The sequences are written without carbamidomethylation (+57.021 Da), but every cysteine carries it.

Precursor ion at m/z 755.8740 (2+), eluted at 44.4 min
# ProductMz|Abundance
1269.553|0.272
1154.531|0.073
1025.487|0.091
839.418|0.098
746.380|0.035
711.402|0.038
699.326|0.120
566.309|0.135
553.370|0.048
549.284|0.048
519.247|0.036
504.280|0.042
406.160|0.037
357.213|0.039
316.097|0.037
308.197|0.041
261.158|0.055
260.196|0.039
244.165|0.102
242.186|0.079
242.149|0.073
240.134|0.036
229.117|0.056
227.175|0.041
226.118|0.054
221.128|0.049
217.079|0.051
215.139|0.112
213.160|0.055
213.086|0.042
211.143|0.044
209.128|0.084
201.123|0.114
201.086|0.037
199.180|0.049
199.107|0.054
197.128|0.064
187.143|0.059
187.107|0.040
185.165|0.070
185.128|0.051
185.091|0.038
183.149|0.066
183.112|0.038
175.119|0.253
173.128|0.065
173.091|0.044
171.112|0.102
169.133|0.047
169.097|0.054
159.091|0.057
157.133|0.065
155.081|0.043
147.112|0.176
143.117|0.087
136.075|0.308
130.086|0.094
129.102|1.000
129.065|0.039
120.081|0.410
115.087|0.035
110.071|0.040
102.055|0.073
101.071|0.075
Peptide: IKN[Deamidated]Q[Deamidated]ADCIPFFR
Confidence: 0.99
PTMs: deamidation on N3 and deamidation on Q4
Calculated mass: 1509.7286 Da
Matched intensity: 27%
Cleavages seen: 7 of 11
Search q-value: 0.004
From protein: Myeloperoxidase (MPO, P05164)
Location: 303-314
Order not shown by the fragments: A5-D6, C7-I8, P9-F11
Marked peaks:
* 120.081 = F immonium
* 175.119 = y1
* 242.186 = b2
* 357.213 = b3
* 549.284 = y4-NH3
* 566.309 = y4
* 699.326 = y11^2
* 839.418 = y6
* 1025.487 = y8
* 1154.531 = y9
* 1269.553 = y10

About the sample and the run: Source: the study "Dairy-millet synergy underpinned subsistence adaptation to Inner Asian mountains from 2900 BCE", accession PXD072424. Sample source (organism): Homo sapiens. Conditions of this sample: material: dental calculus; extract: EDTA demineralization, FASP tryptic digest. Enzymatic digestion was performed using trypsin. Measured on Q Exactive HF.